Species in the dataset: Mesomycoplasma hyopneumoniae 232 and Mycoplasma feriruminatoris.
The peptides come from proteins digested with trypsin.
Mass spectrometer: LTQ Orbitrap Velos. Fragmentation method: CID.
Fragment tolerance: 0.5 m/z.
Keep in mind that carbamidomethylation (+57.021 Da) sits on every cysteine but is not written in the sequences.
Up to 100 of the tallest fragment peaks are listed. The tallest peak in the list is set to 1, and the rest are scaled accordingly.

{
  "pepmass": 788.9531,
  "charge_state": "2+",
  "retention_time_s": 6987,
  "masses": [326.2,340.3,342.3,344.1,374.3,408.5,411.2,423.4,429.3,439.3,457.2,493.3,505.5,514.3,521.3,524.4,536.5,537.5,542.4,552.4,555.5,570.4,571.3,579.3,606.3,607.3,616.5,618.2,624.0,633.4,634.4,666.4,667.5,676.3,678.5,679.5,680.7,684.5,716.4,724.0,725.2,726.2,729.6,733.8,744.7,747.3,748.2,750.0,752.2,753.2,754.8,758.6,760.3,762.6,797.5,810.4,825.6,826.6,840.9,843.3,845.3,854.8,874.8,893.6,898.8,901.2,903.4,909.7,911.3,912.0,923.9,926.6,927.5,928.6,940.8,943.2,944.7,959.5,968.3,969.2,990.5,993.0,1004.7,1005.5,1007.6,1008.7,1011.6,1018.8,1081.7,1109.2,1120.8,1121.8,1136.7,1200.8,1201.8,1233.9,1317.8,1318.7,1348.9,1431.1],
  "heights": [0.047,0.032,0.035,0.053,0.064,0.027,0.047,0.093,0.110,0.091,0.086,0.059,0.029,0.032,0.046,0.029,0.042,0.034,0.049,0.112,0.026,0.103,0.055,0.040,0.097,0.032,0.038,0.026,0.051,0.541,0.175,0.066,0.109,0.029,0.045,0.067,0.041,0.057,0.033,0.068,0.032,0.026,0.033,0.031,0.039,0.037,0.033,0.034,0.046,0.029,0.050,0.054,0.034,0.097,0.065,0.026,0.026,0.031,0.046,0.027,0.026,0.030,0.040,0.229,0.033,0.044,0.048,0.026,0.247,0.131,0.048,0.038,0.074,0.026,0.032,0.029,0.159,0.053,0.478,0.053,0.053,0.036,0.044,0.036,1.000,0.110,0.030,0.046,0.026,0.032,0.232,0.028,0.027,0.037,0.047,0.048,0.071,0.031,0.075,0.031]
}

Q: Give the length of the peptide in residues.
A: 13 residues.

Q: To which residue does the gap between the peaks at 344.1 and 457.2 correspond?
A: The interval measures 113.1 and matches leucine or isoleucine (L/I), residue mass 113.1.

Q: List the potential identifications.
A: {"EVDLINIFPLYIK": 0.99}

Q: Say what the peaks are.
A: y8 (1007.6), y5 (633.4), y9 (1120.8), y7 (893.6), y5 M+1 (634.4), b8 (944.7), b5-18 (552.4), y8 M+1 (1008.7), a4 (429.3), b6-17 (667.5), b5 (570.4), y3 (423.4), b4-18 (439.3), b4 (457.2), y11 (1348.9), b8-17 (927.5), b11 (1317.8), b6-18 (666.4), b7 (797.5), b6 (684.5), b3 (344.1), a5 (542.4), y10 (1233.9), b3-18 (326.2), y4 (536.5), b8-18 (926.6), b11 M+1 (1318.7), y9 M+1 (1121.8), b10-18 (1136.7), b8-17 M+1 (928.6)